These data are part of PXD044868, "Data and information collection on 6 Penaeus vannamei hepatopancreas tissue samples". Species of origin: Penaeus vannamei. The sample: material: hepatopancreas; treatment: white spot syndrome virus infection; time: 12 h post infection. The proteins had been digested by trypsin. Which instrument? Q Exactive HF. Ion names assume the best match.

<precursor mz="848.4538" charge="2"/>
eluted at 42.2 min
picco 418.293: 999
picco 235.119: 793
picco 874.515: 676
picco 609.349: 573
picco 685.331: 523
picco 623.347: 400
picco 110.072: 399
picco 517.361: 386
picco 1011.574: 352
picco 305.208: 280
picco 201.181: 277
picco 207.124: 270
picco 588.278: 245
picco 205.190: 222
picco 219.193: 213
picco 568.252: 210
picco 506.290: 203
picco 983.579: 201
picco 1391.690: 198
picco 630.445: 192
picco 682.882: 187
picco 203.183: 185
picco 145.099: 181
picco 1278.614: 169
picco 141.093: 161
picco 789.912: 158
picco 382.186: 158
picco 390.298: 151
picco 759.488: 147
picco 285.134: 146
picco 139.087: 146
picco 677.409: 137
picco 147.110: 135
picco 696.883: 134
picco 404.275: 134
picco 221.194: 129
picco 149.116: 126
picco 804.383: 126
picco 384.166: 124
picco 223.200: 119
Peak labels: 588.278 (y5), 685.331 (y6), 1278.614 (y11), 418.293 (b1), 517.361 (b2), 630.445 (b3), 759.488 (b4), 874.515 (b5), 1011.574 (b6), 506.290 (b6++), 623.347 (b8++), 696.883 (b9++), 789.912 (b11++), 804.383 (y7-H2O), 390.298 (a1), 983.579 (a6), 207.124 (int(HP-CO)), 235.119 (int(HP)), 285.134 (int(HF)), 382.186 (int(PHF)), 568.252 (int(PHFAD)), 110.072 (imm. H)
Ranking: {"(itraq8)-IVLEDHPHFADV": "99%"}
Modified residues: an iTRAQ 8-plex tag on the N-terminus
Chemical formula: C71[13C]7H118N19[15N]O22
Precursor error: -0.3 ppm
Explained intensity: 67%
Cleavages seen: 10 of 11
From protein: Uncharacterized protein (C7M84_009146, A0A3R7M492)
Taxon: Penaeus vannamei
Measured neutral mass: 1694.893 Da
Stretches of unproven order: A10-D11